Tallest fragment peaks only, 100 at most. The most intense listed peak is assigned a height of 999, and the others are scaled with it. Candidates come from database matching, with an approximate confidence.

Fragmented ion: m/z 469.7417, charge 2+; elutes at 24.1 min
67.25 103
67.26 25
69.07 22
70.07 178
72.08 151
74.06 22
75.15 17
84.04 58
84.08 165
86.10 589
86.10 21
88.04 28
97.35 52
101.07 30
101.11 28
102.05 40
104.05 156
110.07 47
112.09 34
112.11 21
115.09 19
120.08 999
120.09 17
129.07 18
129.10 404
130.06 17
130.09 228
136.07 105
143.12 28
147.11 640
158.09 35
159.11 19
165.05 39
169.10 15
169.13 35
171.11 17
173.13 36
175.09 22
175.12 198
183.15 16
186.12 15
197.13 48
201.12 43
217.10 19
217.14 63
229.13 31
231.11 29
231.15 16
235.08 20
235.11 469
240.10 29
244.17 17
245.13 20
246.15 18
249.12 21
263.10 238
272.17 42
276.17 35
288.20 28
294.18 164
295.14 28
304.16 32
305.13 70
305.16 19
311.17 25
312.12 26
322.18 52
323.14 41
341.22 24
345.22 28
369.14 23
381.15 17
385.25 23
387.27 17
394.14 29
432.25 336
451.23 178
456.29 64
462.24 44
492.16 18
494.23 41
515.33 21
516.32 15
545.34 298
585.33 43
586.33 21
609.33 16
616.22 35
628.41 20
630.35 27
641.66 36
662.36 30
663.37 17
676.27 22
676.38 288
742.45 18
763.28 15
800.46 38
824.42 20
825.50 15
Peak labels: 175.12: y1 +R, 246.15: y2 +A, 345.22: y3 +V, 432.25: y4 +S, 545.34: y5 +I, 676.38: y6 +M, 263.10: b2 +DF, 394.14: b3 +M, 158.09: y1-NH3, 229.13: y2-NH3, 88.04: a1, 235.11: a2, 143.12: int VA-CO, 171.11: int VA, 173.13: int IS-CO, 201.12: int IS, 217.14: int MI-CO, 245.13: int MI, 72.08: imm(V), 86.10: imm(L/I), 104.05: imm(M), 112.09: imm(R-NH3), 120.08: imm(F)
Plausible peptides:
1. DFMISVAR (confidence 99%)
PTMs: none; Monoisotopic mass: 937.4691 Da; Error: -0.3 ppm; Share of listed intensity explained: 50%; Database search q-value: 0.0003; Source protein: Neprilysin (MME, A0A8C0NCZ0); Taxon: Canis lupus

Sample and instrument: The sample analysed here came from Canis lupus lupus. The sample: material: periodontal ligament stem cells. The peptides result from digestion with trypsin. The mass spectrometer used for acquisition was Q Exactive.